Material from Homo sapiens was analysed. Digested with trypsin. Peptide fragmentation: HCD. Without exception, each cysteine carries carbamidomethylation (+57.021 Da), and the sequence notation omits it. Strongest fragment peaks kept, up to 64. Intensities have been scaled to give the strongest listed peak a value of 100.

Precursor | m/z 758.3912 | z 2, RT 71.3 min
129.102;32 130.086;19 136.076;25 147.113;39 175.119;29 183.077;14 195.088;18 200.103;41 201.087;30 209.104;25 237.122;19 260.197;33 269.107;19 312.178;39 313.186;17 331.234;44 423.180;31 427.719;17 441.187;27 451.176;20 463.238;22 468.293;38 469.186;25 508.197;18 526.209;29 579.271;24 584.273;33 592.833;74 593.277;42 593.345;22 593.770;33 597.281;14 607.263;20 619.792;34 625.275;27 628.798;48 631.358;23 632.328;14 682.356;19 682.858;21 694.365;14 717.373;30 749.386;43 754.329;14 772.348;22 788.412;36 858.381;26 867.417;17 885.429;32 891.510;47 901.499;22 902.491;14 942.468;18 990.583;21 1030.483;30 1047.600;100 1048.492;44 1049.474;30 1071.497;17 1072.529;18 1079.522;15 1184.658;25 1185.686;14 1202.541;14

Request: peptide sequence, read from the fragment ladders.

Precursor m/z = 758.3912, charge = 2+, neutral mass = 1514.768 Da.

y series read C-terminus first; origin at water plus a proton (19.018):
y1 147.113: +128.095 = K
y2 260.197: +113.084 = L/I
y3 331.234: +71.037 = A
y4 468.293: +137.059 = H
y5 631.358: +163.065 = Y
y7 891.510: +260.152 = a gap that fits F + L/I (order open)
y8 990.583: +99.073 = V
y9 1047.600: +57.017 = G
y10 1184.658: +137.058 = H
Last y ion to whole peptide (MH+): 331.12 = a gap (residues unknown)

Reading the b ions from the N-terminus, with a proton (1.007) as the start:
b2 201.087: +200.080 = a gap that fits A + E (order open)
b4 469.186: +268.099 = a gap that fits H + M (order open)
b5 526.209: +57.023 = G
b6 625.275: +99.066 = V
b7 772.348: +147.073 = F
b8 885.429: +113.081 = L/I
b9 1048.492: +163.063 = Y

Between the cleavages of b 201.087 and y 1184.658, by the precursor mass: 131.04 = M

Sequence with mass gaps: {200.080}MHGVFLYHALK. Each L may be isoleucine.

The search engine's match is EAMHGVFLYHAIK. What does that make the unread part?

The gap of 200.080 is EA, calculated 200.080.
Calculated mass 1514.770 Da; observed 1514.768 Da.

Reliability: 99%
Peaks accounted for:
| m/z | ion |
|---|---|
| 1047.600 | y9 |
| 592.833 | y10 2+ |
| 628.798 | b11 2+ |
| 891.510 | y7 |
| 331.234 | y3 |
| 1048.492 | b9 |
| 749.386 | precursor-H2O 2+ |
| 593.277 | b10 2+ |
| 147.113 | y1 |
| 468.293 | y4 |
| 619.792 | b11-H2O 2+ |
| 260.197 | y2 |
| 584.273 | b10-H2O 2+ |
| 129.102 | y1-H2O |
| 885.429 | b8 |
| 201.087 | b2 |
| 1030.483 | b9-H2O |
| 526.209 | b5 |
| 625.275 | b6 |
| 1184.658 | y10 |
| 469.186 | b4 |
| 136.076 | immonium Y |
| 209.104 | int HA |
| 631.358 | y5 |
| 772.348 | b7 |
| 990.583 | y8 |
| 607.263 | b6-H2O |
| 451.176 | b4-H2O |
| 269.107 | int MH |
| 130.086 | y1-NH3 |
| 508.197 | b5-H2O |
| 195.088 | int HG |
| 867.417 | b8-H2O |
| 183.077 | b2-H2O |
| 754.329 | b7-H2O |
| 597.281 | a6 |